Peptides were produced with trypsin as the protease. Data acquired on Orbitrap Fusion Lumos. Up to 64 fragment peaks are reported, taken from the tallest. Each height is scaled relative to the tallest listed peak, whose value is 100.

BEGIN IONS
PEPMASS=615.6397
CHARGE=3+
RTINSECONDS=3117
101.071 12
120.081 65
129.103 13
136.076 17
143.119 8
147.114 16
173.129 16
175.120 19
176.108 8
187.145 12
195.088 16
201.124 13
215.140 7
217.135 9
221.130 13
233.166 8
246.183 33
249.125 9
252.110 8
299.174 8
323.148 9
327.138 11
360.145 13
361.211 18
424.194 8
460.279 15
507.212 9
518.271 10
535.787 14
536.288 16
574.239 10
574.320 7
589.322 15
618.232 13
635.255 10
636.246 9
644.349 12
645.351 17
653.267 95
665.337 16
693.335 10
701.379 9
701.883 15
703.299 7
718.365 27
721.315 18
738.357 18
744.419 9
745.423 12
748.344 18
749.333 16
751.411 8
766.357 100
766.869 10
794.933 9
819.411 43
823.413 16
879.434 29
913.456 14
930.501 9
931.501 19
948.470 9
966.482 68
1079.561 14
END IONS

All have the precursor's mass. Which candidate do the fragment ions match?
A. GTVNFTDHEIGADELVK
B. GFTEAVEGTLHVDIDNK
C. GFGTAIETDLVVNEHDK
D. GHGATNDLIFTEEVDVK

Option D: GHGATNDLIFTEEVDVK.

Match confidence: 0.99
Assignments: 147.114 [y1]; 246.183 [y2]; 361.211 [y3]; 460.279 [y4]; 589.322 [y5]; 718.365 [y6]; 819.411 [y7]; 966.482 [y8]; 1079.561 [y9]; 195.088 [b2]; 252.110 [b3]; 323.148 [b4]; 424.194 [b5]; 653.267 [b7]; 327.138 [b7(2+)]; 766.357 [b8]; 879.434 [b9]; 129.103 [y1-H2O]; 948.470 [y8-H2O]; 635.255 [b7-H2O]; 636.246 [b7-NH3]; 748.344 [b8-H2O]; 738.357 [a8]; 221.130 [int FT-CO]; 249.125 [int FT]; 507.212 [int FTEE]; 120.081 [imm(F)]